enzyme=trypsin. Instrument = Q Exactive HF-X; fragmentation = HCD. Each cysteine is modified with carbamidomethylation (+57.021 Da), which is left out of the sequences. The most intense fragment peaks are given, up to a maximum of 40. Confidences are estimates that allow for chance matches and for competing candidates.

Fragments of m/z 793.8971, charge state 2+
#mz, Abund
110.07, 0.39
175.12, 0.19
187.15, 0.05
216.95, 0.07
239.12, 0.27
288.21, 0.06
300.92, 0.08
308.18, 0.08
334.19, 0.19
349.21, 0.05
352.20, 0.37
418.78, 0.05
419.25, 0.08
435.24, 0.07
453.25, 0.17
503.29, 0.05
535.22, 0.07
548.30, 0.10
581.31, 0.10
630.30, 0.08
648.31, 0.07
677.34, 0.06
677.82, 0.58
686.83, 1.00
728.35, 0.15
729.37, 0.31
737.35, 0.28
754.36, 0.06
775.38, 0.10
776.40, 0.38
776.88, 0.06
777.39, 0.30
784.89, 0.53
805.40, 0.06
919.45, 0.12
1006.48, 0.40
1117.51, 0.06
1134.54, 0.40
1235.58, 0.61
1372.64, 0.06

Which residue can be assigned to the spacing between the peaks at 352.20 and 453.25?
The gap comes to 101.05. The residue that fits is threonine (T), residue mass 101.05.

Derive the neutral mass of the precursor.
The m/z less the proton mass (1.00728), all multiplied by 2, is 1585.780 Da.

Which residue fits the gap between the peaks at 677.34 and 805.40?
Difference 128.06, in line with glutamine (Q) (residue mass 128.06).

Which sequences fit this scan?
- LTHTQSNQEEMLR [99%]

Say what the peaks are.
110.07: immonium H, 175.12: y1, 187.15: a2, 239.12: internal-TH, 288.21: y2, 334.19: b3-18, 352.20: b3, 419.25: y3, 435.24: b4-18, 453.25: b4, 548.30: y4, 581.31: b5, 677.34: y5, 677.82: y11-18^2+, 686.83: y11^2+, 728.35: y12-18^2+, 737.35: y12^2+, 784.89: prec-18^2+, 805.40: y6, 919.45: y7, 1006.48: y8, 1117.51: y9-17, 1134.54: y9, 1235.58: y10, 1372.64: y11

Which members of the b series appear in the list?
b3, b4 and b5.